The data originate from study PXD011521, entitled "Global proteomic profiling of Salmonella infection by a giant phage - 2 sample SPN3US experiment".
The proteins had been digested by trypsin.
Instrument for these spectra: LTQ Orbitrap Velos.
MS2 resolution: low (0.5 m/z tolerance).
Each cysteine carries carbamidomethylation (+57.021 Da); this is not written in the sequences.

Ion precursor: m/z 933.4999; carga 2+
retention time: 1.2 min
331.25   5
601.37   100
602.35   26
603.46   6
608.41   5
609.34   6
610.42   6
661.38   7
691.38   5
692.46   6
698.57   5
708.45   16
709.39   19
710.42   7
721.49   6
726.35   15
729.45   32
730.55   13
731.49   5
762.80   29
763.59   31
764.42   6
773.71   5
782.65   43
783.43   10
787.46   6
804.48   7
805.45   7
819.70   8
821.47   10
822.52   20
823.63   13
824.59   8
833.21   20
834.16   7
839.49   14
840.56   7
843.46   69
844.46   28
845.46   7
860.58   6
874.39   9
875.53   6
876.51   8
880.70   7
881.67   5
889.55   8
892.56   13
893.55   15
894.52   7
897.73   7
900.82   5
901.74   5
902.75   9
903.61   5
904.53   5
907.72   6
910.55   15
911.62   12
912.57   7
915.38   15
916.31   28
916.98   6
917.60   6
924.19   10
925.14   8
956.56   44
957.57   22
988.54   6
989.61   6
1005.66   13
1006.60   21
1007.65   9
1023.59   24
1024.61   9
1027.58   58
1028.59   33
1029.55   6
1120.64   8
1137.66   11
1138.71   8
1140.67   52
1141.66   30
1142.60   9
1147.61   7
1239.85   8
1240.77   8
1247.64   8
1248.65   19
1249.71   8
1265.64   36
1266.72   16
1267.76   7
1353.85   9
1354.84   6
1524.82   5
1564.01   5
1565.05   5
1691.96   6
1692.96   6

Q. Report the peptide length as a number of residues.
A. 17 residues long.

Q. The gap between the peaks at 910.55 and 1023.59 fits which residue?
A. With a residue mass of 113.08, leucine or isoleucine (L/I) matches the gap of 113.04.

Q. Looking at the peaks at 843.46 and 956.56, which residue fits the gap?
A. The two peaks differ by 113.10; this matches leucine or isoleucine (L/I), residue mass 113.08.

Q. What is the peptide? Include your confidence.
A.
  SNTPLNVLALNQPETVR (prob. 99%)

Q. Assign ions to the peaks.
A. 601.37 is y5, 602.35 is y5 M+1, 609.34 is b6-H2O, 708.45 is b7-H2O, 709.39 is b7-NH3, 710.42 is b7-NH3 M+1, 726.35 is b7, 729.45 is y6, 730.55 is y6 M+1, 782.65 is y14^2, 821.47 is b8-H2O, 822.52 is b8-NH3, 823.63 is b8-NH3 M+1, 833.21 is y15^2, 839.49 is b8, 840.56 is b8 M+1, 843.46 is y7, 844.46 is y7 M+1, 892.56 is b9-H2O, 893.55 is b9-NH3, 894.52 is b9-NH3 M+1, 910.55 is b9, 956.56 is y8, 957.57 is y8 M+1, 1005.66 is b10-H2O, 1006.60 is b10-NH3, 1007.65 is b10-NH3 M+1, 1023.59 is b10, 1024.61 is b10 M+1, 1027.58 is y9, 1028.59 is y9 M+1, 1120.64 is b11-NH3, 1137.66 is b11, 1138.71 is b11 M+1, 1140.67 is y10, 1141.66 is y10 M+1, 1239.85 is y11, 1247.64 is b12-H2O, 1248.65 is b12-NH3, 1249.71 is b12-NH3 M+1, 1265.64 is b12, 1266.72 is b12 M+1, 1353.85 is y12, 1354.84 is y12 M+1, 1564.01 is y14, 1565.05 is y14 M+1, 1691.96 is b16, 1692.96 is b16 M+1

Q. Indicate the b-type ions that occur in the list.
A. b7, b8, b9, b10, b11, b12 and b16.